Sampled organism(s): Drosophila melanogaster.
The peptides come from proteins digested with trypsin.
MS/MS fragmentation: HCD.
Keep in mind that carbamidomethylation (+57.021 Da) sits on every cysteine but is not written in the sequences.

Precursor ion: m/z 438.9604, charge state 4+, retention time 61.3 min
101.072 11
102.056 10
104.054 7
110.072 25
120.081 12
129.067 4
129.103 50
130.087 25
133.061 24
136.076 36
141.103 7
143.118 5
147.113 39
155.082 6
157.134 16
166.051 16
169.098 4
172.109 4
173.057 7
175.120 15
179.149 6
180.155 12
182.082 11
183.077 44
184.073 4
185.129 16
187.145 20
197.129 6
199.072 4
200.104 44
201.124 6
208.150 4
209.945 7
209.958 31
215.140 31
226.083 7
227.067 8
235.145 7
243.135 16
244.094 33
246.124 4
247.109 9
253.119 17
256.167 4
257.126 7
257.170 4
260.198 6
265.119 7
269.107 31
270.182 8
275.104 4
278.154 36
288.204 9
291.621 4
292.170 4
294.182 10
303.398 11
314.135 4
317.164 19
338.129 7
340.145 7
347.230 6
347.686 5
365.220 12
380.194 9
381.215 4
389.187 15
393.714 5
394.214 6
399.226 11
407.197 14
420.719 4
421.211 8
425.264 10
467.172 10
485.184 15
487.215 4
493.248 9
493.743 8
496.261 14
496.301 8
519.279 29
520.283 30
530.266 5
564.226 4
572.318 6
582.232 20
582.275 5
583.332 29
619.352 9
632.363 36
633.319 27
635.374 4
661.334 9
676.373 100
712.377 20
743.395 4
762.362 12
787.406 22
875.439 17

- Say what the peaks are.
  175.12  y1
288.20  y2
425.26  y3
496.30  y4
583.33  y5
292.17  y5^2
712.38  y6
875.44  y7
269.11  b2
485.18  b4
582.23  b5
291.62  b5^2
340.15  b6^2
347.69  y6-18^2
493.25  y8-18^2
493.74  y8-17^2
338.13  b3-18
467.17  b4-18
564.23  b5-18
314.14  internal SEP
101.07  immonium Q
102.06  immonium E
104.05  immonium M
110.07  immonium H
136.08  immonium Y

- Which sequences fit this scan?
  - MHSEPPAQYESAHLR, probability 99%